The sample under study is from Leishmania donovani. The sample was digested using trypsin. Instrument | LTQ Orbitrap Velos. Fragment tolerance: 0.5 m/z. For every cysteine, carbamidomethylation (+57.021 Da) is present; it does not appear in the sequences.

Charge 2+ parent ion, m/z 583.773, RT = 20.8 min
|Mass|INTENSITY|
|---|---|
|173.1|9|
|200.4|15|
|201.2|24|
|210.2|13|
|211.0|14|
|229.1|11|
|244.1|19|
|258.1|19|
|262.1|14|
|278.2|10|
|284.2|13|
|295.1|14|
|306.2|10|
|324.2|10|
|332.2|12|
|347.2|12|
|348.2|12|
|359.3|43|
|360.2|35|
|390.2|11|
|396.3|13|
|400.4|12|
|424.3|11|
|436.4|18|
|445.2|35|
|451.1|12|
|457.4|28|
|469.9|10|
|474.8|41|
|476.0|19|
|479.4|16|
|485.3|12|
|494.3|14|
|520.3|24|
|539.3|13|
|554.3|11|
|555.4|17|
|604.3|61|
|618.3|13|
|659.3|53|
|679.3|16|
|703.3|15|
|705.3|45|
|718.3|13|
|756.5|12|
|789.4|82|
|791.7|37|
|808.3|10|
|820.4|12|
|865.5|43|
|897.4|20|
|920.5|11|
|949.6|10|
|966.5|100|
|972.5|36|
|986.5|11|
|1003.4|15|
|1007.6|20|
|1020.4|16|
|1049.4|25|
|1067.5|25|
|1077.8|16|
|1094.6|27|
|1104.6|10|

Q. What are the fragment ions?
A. 347.2 y3 | 604.3 y6 | 705.3 y7 | 865.5 y8 | 966.5 y9 | 1067.5 y10 | 201.2 b2 | 820.4 b8 | 1020.4 b10 | 258.1 y2-H2O | 284.2 b3-H2O | 173.1 a2

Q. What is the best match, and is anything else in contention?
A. VTTCTGAEAEK (confident, 99%)

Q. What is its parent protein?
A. 60S ribosomal protein L12, putative (CGC21_6560, E9BS81), residues 418 to 428; the same sequence is also encoded elsewhere (other genes: 1).